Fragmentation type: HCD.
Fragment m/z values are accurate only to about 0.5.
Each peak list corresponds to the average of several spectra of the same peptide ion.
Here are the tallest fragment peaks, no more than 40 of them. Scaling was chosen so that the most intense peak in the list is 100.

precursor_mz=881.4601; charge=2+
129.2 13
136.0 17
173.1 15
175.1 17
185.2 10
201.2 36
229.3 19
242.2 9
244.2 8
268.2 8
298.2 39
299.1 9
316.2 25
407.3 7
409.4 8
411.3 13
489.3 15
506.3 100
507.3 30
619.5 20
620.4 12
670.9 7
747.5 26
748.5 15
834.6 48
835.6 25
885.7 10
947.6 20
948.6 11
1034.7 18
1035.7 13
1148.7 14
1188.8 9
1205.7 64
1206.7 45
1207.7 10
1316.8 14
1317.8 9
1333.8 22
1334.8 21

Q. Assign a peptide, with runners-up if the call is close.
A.
  DLSLQGNSLSGALPSFR	99%

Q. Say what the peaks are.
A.
175.1  y1
201.2  a2
229.3  b2
298.2  b3-18
316.2  b3
409.4  y3
411.3  b4-18
489.3  y4-17
506.3  y4
507.3  y4 iso1
619.5  y5
747.5  y7
748.5  y7 iso1
834.6  y8
835.6  y8 iso1
947.6  y9
948.6  y9 iso1
1034.7  y10
1035.7  y10 iso1
1148.7  y11
1188.8  y12-17
1205.7  y12
1206.7  y12 iso1
1316.8  y13-17
1317.8  y13-17 iso1
1333.8  y13
1334.8  y13 iso1

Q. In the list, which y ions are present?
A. y1, y3, y4, y5, y7, y8, y9, y10, y11, y12 and y13.